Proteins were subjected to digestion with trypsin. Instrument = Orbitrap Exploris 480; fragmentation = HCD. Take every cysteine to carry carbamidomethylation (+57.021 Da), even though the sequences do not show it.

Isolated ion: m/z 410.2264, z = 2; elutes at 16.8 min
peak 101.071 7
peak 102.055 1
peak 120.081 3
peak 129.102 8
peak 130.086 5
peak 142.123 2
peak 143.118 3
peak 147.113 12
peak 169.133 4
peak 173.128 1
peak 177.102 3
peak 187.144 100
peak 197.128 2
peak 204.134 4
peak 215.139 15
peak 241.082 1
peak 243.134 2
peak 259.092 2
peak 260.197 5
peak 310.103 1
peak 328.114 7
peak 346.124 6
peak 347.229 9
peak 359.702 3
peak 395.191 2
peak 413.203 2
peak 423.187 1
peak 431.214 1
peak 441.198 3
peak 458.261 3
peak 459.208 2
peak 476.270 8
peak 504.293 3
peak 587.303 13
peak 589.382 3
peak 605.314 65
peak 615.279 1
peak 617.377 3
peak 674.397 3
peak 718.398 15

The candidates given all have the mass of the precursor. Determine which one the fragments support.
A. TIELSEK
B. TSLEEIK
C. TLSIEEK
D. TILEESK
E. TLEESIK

It is E, TLEESIK. Matches (b and y ions) = 6 for A, 5 for B, 5 for C, 5 for D and 8 for E.

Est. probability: 99%
Matched peaks:
  147.113 y1
  260.197 y2
  347.229 y3
  476.270 y4
  605.314 y5
  718.398 y6
  359.702 y6++
  215.139 b2
  129.102 y1-H2O
  130.086 y1-NH3
  458.261 y4-H2O
  587.303 y5-H2O
  197.128 b2-H2O
  187.144 a2
  241.082 internal EE-H2O
  243.134 internal LE
  259.092 internal EE
  328.114 internal EES-H2O
  346.124 internal EES
  459.208 internal LEES
  102.055 imm. E